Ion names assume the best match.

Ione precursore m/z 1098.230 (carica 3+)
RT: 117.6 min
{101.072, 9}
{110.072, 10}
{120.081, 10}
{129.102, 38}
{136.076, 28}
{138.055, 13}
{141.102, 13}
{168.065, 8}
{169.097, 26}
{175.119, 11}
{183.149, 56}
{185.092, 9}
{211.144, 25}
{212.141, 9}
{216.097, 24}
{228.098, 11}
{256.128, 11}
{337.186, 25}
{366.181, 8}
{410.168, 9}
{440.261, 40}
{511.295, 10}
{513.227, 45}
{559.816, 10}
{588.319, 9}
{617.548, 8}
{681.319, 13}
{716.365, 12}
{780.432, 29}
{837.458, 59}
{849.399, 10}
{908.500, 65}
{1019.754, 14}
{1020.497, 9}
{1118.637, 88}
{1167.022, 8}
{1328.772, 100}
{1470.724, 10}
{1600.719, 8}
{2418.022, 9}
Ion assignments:
- y1, 175.119
- y4, 440.261
- y5, 511.295
- y8, 780.432
- y9, 837.458
- y10, 908.500
- y12, 1118.637
- y12^2, 559.816
- y14, 1328.772
- b3-H2O, 228.098
- int. AP-CO, 141.102
- int. AP, 169.097
- int. PL-CO, 183.149
- int. PL, 211.144
- int. SQ, 216.097
- int. PAS, 256.128
- int. APAP, 337.186
- int. PASQE, 513.227
- immonium Q, 101.072
Call: SSASQAGAAAGQGAPAPAPASQEPLPIAGPATAPAPR at M+1 [toss-up]

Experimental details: This one is from Homo sapiens. Experimental condition: material: peripheral blood mononuclear cells; treatment: inflammatory stimulation plus dexamethasone; extract: cytoplasmic proteins. Digestion was done with trypsin. The data were collected using HCD fragmentation.